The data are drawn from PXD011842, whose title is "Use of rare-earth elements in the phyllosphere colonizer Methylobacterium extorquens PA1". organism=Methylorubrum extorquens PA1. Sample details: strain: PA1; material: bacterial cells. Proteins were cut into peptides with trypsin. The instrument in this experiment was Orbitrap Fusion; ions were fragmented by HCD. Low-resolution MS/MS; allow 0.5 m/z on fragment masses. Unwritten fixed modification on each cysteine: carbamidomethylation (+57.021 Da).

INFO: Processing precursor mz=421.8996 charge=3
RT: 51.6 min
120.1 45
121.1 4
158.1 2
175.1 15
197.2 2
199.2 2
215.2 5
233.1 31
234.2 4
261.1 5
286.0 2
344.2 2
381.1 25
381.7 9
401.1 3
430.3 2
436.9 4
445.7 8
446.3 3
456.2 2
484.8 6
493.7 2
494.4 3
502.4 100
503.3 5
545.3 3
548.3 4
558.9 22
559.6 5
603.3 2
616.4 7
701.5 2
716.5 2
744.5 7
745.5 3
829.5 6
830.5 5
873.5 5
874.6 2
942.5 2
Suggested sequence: FILEGRFPER - 0.99
Molecular formula: C59H90N16O15 | Theoretical neutral mass: 1262.6772 Da | Protein match: Large ribosomal subunit protein uL13 (rplM, A9W605) | Position in protein: 91-100 | Species: Methylorubrum extorquens | Residues the ladder does not order: G5-R6, P8-E9
Fragment assignments: 175.1 y1, 401.1 y3, 548.3 y4, 381.1 y6^2, 445.7 y7^2, 502.4 y8^2, 558.9 y9^2, 261.1 b2, 503.3 b4, 545.3 b9^2, 436.9 y7-18^2, 233.1 a2, 120.1 F immonium